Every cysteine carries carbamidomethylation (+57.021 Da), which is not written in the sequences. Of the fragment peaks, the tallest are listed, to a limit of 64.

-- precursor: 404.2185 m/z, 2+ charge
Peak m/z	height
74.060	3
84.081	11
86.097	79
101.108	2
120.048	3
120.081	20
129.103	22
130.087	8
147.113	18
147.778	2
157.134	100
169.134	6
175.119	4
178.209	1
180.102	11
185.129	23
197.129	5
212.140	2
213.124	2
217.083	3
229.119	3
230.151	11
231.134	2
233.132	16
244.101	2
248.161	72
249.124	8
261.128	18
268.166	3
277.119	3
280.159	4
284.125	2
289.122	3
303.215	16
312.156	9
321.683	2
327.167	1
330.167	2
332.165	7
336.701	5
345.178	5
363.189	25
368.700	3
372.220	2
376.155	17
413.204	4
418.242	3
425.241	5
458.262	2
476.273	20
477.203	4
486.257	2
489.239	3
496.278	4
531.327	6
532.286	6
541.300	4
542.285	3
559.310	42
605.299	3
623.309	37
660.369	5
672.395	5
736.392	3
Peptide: ALM(ox)IDTK
Confidence: very high
PTMs: oxidation on M3
Molecular formula: C34H62N8O12S
Calculated monoisotopic mass: 806.4208 Da
Bond coverage: 6 of 6
Peak labels: imm(T) = 74.06, imm(K-NH3) = 84.08, imm(L/I) = 86.10, imm(K) = 101.11, y1-H2O = 129.10, y1-NH3 = 130.09, y1 = 147.11, a2 = 157.13, b2 = 185.13, int DT = 217.08, int ID = 229.12, y2-H2O = 230.15, y2-NH3 = 231.13, int LM(ox)-CO = 233.13, y2 = 248.16, int LM(ox) = 261.13, b3-CH4SO = 268.17, y5-CH4SO^2 = 280.16, y5^2 = 312.16, int IDT = 330.17, b3 = 332.17, y6-CH4SO^2 = 336.70, y3-H2O = 345.18, y3 = 363.19, y6^2 = 368.70, precursor-CH4SO^2 = 372.22, int M(ox)ID = 376.16, y4-H2O = 458.26, y4 = 476.27, int M(ox)IDT = 477.20, int LM(ox)ID = 489.24, b5-CH4SO = 496.28, y5-CH4SO = 559.31, y5-H2O = 605.30, y5 = 623.31, y6-CH4SO = 672.40, y6 = 736.39

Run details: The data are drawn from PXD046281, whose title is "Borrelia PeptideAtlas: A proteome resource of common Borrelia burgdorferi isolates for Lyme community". This sample is of Borreliella burgdorferi origin. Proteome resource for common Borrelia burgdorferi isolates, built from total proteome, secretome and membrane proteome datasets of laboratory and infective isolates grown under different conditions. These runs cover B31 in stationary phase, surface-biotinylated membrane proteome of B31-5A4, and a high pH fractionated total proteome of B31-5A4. Experimental condition: run type: fraction series; strain: B31-5A4; extract: total proteome, high pH reversed-phase fractionation; fraction: fraction 13.